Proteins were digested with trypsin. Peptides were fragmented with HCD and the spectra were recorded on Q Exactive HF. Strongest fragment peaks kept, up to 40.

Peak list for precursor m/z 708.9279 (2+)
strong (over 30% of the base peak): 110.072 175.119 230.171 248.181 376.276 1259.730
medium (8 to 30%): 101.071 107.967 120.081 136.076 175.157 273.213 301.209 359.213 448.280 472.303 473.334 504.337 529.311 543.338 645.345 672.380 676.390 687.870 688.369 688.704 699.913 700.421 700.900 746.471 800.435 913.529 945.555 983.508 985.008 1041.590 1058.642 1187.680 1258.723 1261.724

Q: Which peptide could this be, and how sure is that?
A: (tmt)-ELAAGQIEK(tmt)
Certainty: 98%

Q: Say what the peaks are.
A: {"101.071": "immonium Q", "230.171": "cleaved tag", "359.213": "b1", "376.276": "y1", "472.303": "b2", "543.338": "b3", "699.913": "parent-H2O++", "700.421": "parent-NH3++", "746.471": "y4", "945.555": "y7", "1041.590": "b8", "1058.642": "y8"}

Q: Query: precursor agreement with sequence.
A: Expected m/z 708.9268; deviation +1.6 ppm.